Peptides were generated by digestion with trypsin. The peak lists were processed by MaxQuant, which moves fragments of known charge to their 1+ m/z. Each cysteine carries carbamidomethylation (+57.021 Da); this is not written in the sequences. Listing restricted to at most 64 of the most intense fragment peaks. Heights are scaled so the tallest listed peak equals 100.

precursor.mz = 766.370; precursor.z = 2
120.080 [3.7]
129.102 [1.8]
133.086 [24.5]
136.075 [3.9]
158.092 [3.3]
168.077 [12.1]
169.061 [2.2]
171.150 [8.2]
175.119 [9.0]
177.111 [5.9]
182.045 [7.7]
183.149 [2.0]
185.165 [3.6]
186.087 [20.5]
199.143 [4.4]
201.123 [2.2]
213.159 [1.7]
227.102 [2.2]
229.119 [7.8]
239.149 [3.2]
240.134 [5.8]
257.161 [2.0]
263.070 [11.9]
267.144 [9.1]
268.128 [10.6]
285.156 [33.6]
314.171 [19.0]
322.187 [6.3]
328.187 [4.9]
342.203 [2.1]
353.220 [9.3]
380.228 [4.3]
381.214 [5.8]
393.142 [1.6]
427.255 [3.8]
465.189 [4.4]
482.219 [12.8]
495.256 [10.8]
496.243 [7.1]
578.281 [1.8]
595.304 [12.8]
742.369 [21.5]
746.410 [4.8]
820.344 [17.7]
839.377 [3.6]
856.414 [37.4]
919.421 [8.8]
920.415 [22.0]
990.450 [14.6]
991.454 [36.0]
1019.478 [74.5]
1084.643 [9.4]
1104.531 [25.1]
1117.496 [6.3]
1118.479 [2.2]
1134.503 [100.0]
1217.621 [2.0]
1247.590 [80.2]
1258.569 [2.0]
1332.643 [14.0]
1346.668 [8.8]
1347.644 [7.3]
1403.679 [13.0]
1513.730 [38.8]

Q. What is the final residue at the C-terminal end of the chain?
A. R = arginine.

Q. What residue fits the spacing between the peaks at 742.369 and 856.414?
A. The residue matching the gap of 114.045 is asparagine (N), residue mass 114.043.

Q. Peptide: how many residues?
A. It contains 12 residues.

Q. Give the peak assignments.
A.
m/z 175.119: y1
m/z 322.187: y2
m/z 482.219: y3
m/z 595.304: y4
m/z 742.369: y5
m/z 856.414: y6
m/z 1019.478: y7
m/z 1134.503: y8
m/z 1247.590: y9
m/z 1346.668: y10
m/z 1403.679: y11
m/z 186.087: b2
m/z 285.156: b3
m/z 465.189: y3-NH3
m/z 578.281: y4-NH3
m/z 168.077: b2-H2O
m/z 169.061: b2-NH3
m/z 267.144: b3-H2O
m/z 268.128: b3-NH3
m/z 380.228: b4-H2O
m/z 381.214: b4-NH3
m/z 495.256: b5-H2O
m/z 496.243: b5-NH3
m/z 920.415: b8-NH3
m/z 158.092: a2
m/z 257.161: a3
m/z 185.165: VI-CO internal
m/z 201.123: ID-CO internal
m/z 213.159: VI internal
m/z 229.119: ID internal
m/z 328.187: VID internal
m/z 393.142: DYN internal
m/z 120.080: imm(F)
m/z 136.075: imm(Y)

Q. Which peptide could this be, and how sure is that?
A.
- QGVIDYNFLCFR [99%]